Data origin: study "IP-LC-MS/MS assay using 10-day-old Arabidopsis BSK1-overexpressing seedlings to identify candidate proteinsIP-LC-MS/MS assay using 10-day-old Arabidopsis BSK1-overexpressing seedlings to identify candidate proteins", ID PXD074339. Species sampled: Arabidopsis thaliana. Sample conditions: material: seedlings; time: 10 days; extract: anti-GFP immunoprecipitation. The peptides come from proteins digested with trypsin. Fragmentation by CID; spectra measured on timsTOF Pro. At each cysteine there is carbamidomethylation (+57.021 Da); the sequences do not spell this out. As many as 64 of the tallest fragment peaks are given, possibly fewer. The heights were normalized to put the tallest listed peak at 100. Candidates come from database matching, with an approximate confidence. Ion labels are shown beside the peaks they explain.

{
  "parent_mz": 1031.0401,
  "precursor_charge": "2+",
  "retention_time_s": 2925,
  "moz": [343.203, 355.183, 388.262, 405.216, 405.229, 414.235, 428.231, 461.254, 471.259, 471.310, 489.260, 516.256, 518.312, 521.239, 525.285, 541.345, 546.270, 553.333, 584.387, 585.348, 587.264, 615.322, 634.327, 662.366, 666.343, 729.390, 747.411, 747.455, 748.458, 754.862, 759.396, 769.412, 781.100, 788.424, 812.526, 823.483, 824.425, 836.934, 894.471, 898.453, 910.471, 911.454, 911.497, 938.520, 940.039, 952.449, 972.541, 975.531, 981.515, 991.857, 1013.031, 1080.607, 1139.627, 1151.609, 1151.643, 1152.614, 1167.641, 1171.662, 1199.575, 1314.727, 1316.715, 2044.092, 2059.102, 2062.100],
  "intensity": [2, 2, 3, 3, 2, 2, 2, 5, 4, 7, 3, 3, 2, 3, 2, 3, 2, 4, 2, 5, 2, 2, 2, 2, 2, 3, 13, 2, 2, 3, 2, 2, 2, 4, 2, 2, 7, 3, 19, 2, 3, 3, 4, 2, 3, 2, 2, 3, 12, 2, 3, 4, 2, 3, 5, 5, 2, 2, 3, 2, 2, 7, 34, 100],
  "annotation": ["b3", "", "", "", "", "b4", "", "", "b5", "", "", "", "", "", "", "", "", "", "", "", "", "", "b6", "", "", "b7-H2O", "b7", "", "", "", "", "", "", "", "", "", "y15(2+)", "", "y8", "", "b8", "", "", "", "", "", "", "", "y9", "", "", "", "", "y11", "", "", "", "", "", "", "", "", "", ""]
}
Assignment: TQIAGYLYGISPPDNPQVK, high, 90%
Elemental formula: C94H145N23O29
Calculated monoisotopic mass: 2060.0579 Da
Precursor error: +3.8 ppm
Bond coverage: 8 of 18
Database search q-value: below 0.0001
Order not fixed by the main ion series: T1-I3, G9-I10, P12-K19